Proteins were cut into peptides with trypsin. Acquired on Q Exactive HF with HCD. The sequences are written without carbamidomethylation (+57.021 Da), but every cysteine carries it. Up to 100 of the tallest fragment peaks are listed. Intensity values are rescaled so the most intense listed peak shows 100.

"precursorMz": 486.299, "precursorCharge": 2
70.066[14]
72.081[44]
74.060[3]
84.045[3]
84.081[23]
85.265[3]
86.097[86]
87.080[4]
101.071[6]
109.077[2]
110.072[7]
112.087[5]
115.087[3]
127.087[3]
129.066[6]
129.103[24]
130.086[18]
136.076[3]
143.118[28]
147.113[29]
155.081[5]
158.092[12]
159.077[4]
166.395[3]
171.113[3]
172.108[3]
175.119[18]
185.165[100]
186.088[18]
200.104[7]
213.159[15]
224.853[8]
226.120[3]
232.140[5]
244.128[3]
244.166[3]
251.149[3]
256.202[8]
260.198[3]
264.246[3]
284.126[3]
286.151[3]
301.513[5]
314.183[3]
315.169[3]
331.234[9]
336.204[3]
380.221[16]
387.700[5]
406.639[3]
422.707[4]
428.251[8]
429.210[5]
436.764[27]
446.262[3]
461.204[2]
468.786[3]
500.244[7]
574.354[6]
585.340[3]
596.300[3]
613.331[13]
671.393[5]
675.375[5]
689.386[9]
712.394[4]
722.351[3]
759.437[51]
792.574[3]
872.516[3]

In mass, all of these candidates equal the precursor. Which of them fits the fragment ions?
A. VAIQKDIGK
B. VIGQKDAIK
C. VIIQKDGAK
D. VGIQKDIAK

Option B. b and y ions matched: 4 for A, 11 for B, 6 for C and 6 for D.

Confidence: firm
Labelled peaks: 185.165 is a2, 86.097 is imm. L/I, 759.437 is y7, 72.081 is imm. V, 147.113 is y1, 143.118 is internal IG-CO, 436.764 is y8^2+, 129.103 is y1-H2O, 84.081 is imm. K-NH3, 186.088 is internal GQ, 130.086 is y1-NH3, 380.221 is y7^2+, 213.159 is b2, 158.092 is internal GQ-CO, 331.234 is y3, 428.251 is y4-H2O, 574.354 is y5, 101.071 is imm. Q, 429.210 is internal GQKD, 712.394 is b7, 84.045 is imm. Q-NH3, 446.262 is y4, 872.516 is y8, 315.169 is internal KDA, 244.128 is internal KD, 171.113 is internal IG, 260.198 is y2, 314.183 is internal GQK